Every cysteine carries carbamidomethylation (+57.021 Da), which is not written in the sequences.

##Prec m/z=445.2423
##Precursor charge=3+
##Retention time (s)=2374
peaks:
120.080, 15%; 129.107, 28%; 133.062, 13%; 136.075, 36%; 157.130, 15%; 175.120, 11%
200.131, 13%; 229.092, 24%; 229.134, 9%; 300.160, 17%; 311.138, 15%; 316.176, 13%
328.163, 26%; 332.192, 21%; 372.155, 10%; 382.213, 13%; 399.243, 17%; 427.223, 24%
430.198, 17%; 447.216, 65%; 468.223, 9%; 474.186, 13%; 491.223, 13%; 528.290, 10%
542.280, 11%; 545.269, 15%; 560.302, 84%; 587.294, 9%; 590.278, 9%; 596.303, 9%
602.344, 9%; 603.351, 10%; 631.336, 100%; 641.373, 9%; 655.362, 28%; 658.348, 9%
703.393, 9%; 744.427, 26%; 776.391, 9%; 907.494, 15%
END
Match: VNGGVYLAIDNAK - 99%
Chemical formula: C59H96N16O19 | Error: +1.0 ppm | Explained intensity: 58% | Bonds covered: 7 of 12 | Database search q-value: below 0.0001 | Measured neutral mass: 1332.705 Da | Residues whose order the peaks leave open: V1-G4, N11-K13
Identified fragments: 136.075 (Imm-Y) | 229.092 (internal NGG) | 311.138 (b4-NH3) | 316.176 (y6++) | 328.163 (b4) | 332.192 (y3) | 427.223 (b5) | 430.198 (y4-NH3) | 447.216 (y4) | 560.302 (y5) | 631.336 (y6) | 744.427 (y7) | 907.494 (y8)

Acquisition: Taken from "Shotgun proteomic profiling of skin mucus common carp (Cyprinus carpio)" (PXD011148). This one is from Cyprinus carpio. The study examines how common carp skin mucus proteins change after exposure to the ciliate parasite Ichthyophthirius multifiliis. Fish were exposed by cohabitation with naturally infected gourami, and their skin mucus was sampled at 1 and 9 days post-exposure, alongside non-exposed controls (3 fish per group). Sample conditions: material: skin mucus; treatment: Ichthyophthirius multifiliis exposure by cohabitation; time: 9 days post-exposure; group: exposed 9 days. Peptides were produced with trypsin as the protease. Data were collected on TripleTOF 5600.